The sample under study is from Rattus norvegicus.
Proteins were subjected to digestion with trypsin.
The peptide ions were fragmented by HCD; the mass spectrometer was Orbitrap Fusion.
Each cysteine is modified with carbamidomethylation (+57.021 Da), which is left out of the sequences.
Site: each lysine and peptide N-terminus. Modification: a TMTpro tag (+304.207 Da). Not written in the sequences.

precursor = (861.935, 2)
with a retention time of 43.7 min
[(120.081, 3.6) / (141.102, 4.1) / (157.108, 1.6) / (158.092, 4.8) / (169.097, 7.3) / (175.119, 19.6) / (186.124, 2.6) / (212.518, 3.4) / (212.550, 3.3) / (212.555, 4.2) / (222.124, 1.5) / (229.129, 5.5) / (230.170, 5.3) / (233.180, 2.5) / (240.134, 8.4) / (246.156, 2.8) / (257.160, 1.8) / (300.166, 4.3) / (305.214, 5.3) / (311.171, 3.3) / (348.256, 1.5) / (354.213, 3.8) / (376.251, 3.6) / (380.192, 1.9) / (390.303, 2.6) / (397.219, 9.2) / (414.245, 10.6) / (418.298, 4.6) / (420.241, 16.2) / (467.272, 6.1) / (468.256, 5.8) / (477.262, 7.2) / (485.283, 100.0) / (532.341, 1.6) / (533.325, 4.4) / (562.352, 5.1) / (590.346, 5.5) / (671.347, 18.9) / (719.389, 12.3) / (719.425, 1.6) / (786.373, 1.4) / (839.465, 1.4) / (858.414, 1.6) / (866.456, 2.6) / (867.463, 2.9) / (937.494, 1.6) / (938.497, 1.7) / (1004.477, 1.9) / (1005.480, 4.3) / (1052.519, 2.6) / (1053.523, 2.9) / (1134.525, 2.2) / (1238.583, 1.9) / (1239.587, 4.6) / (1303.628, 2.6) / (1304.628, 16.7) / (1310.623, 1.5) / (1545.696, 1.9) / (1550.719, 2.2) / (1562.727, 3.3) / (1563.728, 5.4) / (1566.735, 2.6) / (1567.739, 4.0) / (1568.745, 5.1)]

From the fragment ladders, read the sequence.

The precursor has m/z 861.935 and charge 2+, which gives a neutral mass of 1721.855 Da.

y fragments, read from the C-terminus, starting with one water and one proton (19.018):
y1 175.119: +156.101 = R
y2 246.156: +71.037 = A
y4 414.245: +168.089 = a gap that could be A + P
y5 485.283: +71.038 = A
y ion 671.347: +186.064 = a gap that could be W, or A + D, or E + G
y ion 786.373: +115.026 = D
y ion 1004.477: +218.104 = a gap that could be A + F
y ion 1303.628: +299.151 = a gap that could be L/I + W
Delta (MH+ - last y): 419.23 = D with the terminal +304.21

b series, read from the N-terminus, beginning at a proton (1.007):
b1 420.241: +419.234 = D with the terminal +304.21
b2 477.262: +57.021 = G
b3 590.346: +113.084 = L/I
b4 719.389: +129.043 = E
b5 866.456: +147.067 = F
b6 937.494: +71.038 = A
b7 1052.519: +115.025 = D
b ion 1238.583: +186.064 = a gap that could be W, or A + D, or E + G

Reading, N- to C-terminus: DGLEFAD{186.064}A{168.089}AR (unresolved stretches are given as masses). L stands for leucine or isoleucine, which have the same mass.

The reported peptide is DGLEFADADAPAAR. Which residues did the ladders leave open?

The gap of 186.064 is AD, calculated 186.064.
The gap of 168.089 is PA, calculated 168.090.
Peptide mass: 1721.855 Da (calculated).

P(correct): 0.99
Ions assigned:
Imm-F 120.081
int AP-CO 141.102
y1-H2O 157.108
y1-NH3 158.092
int AP 169.097
y1 175.119
y2-NH3 229.129
int APA 240.134
y2 246.156
y3-NH3 300.166
tag ion 305.214
int APAA 311.171
y4-NH3 397.219
y4 414.245
b1 420.241
y5-NH3 468.256
b2 477.262
y5 485.283
a3 562.352
b3 590.346
y7 671.347
b4 719.389
y8 786.373
b5 866.456
b5 isotope 867.463
b6 937.494
b6 isotope 938.497
y10 1004.477
b7 1052.519
b7 isotope 1053.523
b9 1238.583
y13 1303.628